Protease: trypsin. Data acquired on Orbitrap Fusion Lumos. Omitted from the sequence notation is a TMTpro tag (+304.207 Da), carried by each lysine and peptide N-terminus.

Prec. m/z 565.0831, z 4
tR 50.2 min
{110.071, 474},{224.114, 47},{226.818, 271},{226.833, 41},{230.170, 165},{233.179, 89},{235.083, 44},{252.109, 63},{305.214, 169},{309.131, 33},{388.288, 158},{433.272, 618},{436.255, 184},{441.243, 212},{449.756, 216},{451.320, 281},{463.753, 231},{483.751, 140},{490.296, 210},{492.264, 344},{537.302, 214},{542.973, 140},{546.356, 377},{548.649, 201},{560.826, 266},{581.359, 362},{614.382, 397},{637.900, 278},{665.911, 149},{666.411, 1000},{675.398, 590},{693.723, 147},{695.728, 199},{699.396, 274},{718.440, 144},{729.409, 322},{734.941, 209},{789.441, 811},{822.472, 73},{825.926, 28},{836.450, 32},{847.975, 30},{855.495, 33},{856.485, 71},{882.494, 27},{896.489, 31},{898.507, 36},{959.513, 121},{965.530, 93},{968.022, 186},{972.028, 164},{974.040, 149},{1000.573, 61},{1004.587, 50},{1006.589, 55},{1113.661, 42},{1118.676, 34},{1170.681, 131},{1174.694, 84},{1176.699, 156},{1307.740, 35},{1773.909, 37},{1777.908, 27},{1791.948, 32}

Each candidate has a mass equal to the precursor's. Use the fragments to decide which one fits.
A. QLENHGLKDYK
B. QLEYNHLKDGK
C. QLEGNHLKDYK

Best fit: A
Count of matched b and y ions: 17 for A, 5 for B and 12 for C.

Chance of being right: 0.99
Annotation: 110.07 = immonium H, 224.11 = internal-NH-28, 252.11 = internal-NH, 305.21 = whole tag, 309.13 = internal-NHG, 433.27 = b1, 451.32 = y1, 463.75 = b5(2+), 483.75 = b6-17(2+), 490.30 = y7(3+), 492.26 = b6(2+), 546.36 = b2, 548.65 = b9(3+), 560.83 = precursor-17(4+), 581.36 = y4(2+), 614.38 = y2, 637.90 = y5(2+), 666.41 = y6(2+), 675.40 = b3, 718.44 = internal-GLKD, 729.41 = y3, 734.94 = y7(2+), 789.44 = b4, 822.47 = b9(2+), 847.98 = y9-17(2+), 856.49 = y9(2+)